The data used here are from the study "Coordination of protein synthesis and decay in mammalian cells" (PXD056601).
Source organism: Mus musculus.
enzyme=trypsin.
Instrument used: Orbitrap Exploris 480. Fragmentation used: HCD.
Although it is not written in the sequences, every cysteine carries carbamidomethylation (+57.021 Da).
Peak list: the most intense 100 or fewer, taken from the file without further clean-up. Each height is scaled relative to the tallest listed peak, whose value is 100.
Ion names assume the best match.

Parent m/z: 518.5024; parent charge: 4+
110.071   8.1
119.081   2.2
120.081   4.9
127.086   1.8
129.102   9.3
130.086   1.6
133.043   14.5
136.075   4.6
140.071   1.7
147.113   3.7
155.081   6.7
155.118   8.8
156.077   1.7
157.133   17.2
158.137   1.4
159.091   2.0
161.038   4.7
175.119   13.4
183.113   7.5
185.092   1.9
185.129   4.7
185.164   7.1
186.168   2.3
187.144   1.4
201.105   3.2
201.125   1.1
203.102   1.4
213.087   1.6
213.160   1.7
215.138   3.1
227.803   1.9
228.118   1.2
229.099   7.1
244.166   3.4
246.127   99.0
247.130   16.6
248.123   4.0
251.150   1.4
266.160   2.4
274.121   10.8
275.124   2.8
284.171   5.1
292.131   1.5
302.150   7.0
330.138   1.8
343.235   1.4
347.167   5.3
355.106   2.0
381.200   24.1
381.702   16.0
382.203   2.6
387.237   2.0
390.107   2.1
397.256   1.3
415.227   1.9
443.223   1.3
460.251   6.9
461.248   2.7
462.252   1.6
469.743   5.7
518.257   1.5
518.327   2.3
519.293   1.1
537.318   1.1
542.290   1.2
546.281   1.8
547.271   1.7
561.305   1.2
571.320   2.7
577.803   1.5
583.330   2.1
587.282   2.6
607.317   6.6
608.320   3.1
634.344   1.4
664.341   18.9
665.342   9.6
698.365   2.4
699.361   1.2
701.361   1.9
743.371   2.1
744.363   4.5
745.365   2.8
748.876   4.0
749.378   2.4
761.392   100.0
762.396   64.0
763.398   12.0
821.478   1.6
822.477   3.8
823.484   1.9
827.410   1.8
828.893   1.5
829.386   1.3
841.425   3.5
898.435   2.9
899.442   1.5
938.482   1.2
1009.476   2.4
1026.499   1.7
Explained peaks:
m/z 110.071: imm H
m/z 129.102: y1-H2O
m/z 130.086: y1-NH3
m/z 133.043: imm C(cam)
m/z 147.113: y1
m/z 157.133: a2
m/z 158.137: a2 13C
m/z 159.091: imm W
m/z 185.129: b2
m/z 266.160: y2-H2O
m/z 284.171: y2
m/z 397.256: y3
m/z 577.803: y9++
m/z 583.330: y4
m/z 587.282: b11++
m/z 634.344: y10++
m/z 698.365: y5
m/z 699.361: y5 13C
m/z 748.876: y13++
m/z 749.378: y13++ 13C
m/z 827.410: y6
m/z 828.893: y14++
m/z 898.435: y7
m/z 899.442: y7 13C
m/z 1009.476: y8-NH3
m/z 1026.499: y8
Possible identities: {"ALETCGGDLKQAEDWLHK": 0.90}
Mods: only the fixed ones; Elemental formula: C89H139N25O30S; Monoisotopic mass: 2069.9840 Da; Mass error: -1.7 ppm; Matched intensity: 15%; Backbone bonds with an ion: 13 of 17; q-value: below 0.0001; From protein: Elongation factor Ts, mitochondrial (Tsfm, Q9CZR8); Taxon: Mus musculus; Precursor neutral mass: 2069.980 Da; Order not shown by the fragments: A1-L2, E3-T4, G6-D8
Apparently also in the isolation window: CLPGFLGDR [z=2] - y1 175.119, b2 274.121, y3 347.167, y4 460.251, y5 607.317, y6 664.341, y7 761.392